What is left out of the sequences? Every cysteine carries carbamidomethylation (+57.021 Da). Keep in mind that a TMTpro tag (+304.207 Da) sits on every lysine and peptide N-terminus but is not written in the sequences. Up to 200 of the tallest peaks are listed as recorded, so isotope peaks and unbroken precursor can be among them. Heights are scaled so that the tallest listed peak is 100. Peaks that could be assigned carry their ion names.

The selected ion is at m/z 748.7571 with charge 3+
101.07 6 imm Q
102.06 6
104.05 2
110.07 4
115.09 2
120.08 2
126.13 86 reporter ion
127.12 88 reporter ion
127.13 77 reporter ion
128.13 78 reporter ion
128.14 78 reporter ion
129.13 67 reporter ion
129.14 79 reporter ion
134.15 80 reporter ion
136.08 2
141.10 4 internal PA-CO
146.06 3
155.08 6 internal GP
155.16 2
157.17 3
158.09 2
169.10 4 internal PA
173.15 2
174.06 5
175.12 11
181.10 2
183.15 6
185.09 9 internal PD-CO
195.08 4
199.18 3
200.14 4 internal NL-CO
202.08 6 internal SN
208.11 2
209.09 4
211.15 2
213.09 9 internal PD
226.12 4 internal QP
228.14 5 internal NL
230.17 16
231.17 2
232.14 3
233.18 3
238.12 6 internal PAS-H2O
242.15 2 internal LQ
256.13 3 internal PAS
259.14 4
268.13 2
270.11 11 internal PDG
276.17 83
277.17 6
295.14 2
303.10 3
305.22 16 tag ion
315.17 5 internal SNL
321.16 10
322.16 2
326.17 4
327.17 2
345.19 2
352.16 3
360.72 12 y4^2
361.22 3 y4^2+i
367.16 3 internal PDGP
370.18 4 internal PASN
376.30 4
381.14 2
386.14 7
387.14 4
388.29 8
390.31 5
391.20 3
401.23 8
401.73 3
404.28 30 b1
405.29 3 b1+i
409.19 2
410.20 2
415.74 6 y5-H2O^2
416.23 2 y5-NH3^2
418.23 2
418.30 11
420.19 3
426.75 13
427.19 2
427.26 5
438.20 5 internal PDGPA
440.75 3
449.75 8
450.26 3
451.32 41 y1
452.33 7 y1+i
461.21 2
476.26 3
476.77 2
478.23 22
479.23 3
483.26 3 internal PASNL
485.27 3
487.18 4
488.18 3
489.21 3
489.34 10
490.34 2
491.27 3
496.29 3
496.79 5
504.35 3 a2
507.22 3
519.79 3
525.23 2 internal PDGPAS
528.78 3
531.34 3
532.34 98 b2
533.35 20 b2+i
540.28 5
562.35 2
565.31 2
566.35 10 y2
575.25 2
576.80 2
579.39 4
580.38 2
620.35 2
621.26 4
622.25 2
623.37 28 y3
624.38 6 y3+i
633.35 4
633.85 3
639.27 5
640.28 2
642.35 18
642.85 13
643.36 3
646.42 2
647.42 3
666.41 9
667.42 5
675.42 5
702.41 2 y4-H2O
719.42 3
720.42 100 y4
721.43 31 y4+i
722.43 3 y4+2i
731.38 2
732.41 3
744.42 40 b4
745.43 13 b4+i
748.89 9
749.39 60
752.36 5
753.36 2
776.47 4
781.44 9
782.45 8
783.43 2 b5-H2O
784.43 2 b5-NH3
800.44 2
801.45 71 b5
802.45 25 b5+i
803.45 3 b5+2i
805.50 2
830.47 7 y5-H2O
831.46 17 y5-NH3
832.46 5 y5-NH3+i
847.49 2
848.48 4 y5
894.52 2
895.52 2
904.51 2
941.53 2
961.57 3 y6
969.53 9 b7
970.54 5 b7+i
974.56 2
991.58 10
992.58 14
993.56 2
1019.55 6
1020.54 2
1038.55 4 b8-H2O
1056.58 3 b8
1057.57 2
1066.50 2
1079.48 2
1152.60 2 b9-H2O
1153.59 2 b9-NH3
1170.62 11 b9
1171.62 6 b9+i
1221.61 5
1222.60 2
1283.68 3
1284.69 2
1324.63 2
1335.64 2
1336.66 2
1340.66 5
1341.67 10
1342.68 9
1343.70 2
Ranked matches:
1. VQPDGPASNLLQPGDK (99%)
PTMs: only the fixed ones
Calculated monoisotopic mass: 2243.2407 Da
Explained intensity: 67%
Bond coverage: 13 of 15
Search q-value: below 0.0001
Measured neutral mass: 2243.249 Da
Stretches of unproven order: P3-D4, P6-A7

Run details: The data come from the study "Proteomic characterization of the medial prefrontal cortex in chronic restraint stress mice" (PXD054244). Origin (species): Mus musculus. Sample details: material: medial prefrontal cortex. Proteolytic enzyme: trypsin. Recorded on Orbitrap Fusion Lumos.